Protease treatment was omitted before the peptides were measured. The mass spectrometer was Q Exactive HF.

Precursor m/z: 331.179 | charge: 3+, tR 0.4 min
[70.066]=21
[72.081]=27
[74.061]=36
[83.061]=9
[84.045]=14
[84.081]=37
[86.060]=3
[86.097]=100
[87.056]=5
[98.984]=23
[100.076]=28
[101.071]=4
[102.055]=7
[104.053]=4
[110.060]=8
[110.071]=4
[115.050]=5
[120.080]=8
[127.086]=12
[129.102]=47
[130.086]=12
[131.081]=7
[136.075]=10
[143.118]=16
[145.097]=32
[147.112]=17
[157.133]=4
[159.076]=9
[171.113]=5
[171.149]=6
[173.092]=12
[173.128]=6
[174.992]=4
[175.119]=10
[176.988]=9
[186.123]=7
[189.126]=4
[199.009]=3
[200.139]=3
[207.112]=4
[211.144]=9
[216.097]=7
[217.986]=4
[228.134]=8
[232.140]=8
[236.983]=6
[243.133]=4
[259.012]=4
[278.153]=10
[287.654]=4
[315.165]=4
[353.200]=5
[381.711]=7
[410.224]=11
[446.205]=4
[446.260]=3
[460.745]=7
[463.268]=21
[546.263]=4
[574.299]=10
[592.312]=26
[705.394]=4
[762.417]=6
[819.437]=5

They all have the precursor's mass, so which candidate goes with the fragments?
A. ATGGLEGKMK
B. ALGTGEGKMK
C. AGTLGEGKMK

Result: A, ATGGLEGKMK. Matching the b and y ions to the spectrum gives 14 for A, 7 for B and 9 for C.

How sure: 0.99
Annotated peaks: 147.112: y(1), 74.061: y(1)^2, 278.153: y(2), 463.268: y(4), 232.140: y(4)^2, 592.312: y(5), 705.394: y(6), 353.200: y(6)^2, 762.417: y(7), 381.711: y(7)^2, 819.437: y(8), 410.224: y(8)^2, 460.745: y(9)^2, 173.092: b(2), 129.102: y(1)-H2O, 130.086: y(1)-NH3, 574.299: y(5)-H2O, 287.654: y(5)-H2O^2, 145.097: a(2), 87.056: internal GG-CO, 115.050: internal GG, 131.081: internal TG-CO, 143.118: internal GL-CO, 159.076: internal TG, 171.113: internal GL, 186.123: internal GK, 216.097: internal TGG, 228.134: internal GGL, 243.133: internal LE, 315.165: internal EGK, 446.205: internal EGKM, 84.045: imm E-H2O, 84.081: imm K-NH3, 86.097: imm L/I, 102.055: imm E, 104.053: imm M